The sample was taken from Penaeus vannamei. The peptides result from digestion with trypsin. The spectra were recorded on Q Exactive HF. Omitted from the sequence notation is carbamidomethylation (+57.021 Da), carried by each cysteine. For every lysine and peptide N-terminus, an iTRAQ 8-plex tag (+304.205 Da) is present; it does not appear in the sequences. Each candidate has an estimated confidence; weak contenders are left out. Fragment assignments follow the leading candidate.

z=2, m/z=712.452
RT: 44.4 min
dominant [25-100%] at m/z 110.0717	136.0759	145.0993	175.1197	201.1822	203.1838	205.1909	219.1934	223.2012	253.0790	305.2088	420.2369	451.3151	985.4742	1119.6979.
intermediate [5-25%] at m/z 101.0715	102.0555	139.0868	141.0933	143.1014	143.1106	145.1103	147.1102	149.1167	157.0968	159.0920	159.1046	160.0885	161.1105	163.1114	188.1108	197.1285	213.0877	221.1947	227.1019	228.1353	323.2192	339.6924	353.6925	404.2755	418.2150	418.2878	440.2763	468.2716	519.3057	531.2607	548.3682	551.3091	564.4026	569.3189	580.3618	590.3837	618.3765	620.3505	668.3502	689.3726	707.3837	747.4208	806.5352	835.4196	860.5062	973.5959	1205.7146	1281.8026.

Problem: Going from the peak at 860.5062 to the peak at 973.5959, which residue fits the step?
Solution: The distance between the peaks is 113.0897, which fits the residue mass of leucine or isoleucine (L/I), 113.0841.

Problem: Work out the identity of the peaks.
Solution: 451.3151 [y(1) +K] | 564.4026 [y(2) +L] | 806.5352 [y(4) +EL] | 420.2369 [b(1) +D] | 519.3057 [b(2) +V] | 618.3765 [b(3) +V] | 747.4208 [b(4) +E] | 860.5062 [b(5) +L] | 973.5959 [b(6) +L] | 590.3837 [a(3)] | 102.0555 [Imm-E]

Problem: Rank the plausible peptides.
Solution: DVVELLK
How sure: 99%

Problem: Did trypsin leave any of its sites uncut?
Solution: There are none.

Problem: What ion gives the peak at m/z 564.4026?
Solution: The signal at m/z 564.4026 corresponds to y(2), namely the last 2 residues (LK), charge 1+.

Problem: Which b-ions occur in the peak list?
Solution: b1, b2, b3, b4, b5 and b6.